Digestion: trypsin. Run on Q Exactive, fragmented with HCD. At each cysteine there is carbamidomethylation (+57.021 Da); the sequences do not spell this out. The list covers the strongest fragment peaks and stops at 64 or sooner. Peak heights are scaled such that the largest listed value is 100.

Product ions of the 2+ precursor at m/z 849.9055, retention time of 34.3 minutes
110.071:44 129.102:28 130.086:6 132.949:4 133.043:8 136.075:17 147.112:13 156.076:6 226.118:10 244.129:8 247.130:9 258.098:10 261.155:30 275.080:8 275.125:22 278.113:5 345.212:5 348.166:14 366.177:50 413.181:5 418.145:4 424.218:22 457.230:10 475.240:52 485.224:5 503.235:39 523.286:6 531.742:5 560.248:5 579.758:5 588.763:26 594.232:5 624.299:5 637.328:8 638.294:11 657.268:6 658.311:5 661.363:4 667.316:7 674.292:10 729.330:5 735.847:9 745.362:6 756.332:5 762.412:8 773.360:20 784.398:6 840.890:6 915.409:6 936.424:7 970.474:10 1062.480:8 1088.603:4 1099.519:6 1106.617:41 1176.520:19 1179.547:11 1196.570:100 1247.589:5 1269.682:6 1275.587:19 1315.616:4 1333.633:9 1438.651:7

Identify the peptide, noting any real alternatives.
LDHHPEWFNVYNK
How sure: firm

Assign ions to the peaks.
110.07 = immonium H | 129.10 = y1-18 | 130.09 = y1-17 | 136.08 = immonium Y | 147.11 = y1 | 244.13 = y2-17 | 247.13 = int HH-28 | 261.16 = y2 | 275.13 = int HH | 278.11 = int YN | 348.17 = b3-18 | 366.18 = b3 | 413.18 = int PEW | 424.22 = y3 | 475.24 = a4 | 485.22 = b4-18 | 503.24 = b4 | 523.29 = y4 | 531.74 = b8^2 | 560.25 = int PEWF | 579.76 = b9-18^2 | 588.76 = b9^2 | 637.33 = y5 | 638.29 = b10^2 | 658.31 = y10-18^2 | 667.32 = y10^2 | 674.29 = int PEWFN | 729.33 = b6 | 735.85 = y11^2 | 773.36 = int PEWFNV | 784.40 = y6 | 840.89 = precursor-18^2 | 915.41 = b7 | 970.47 = y7 | 1062.48 = b8 | 1099.52 = y8 | 1176.52 = b9 | 1179.55 = y9-17 | 1196.57 = y9 | 1247.59 = a10 | 1275.59 = b10 | 1315.62 = y10-18 | 1333.63 = y10 | 1438.65 = b11
Probable second peptide in the scan: GVCNYPLAEHLTPTK/2 at m/z 850.43, with 345.21 = y3 | 594.23 = b5 | 1106.62 = y10 | 1269.68 = y11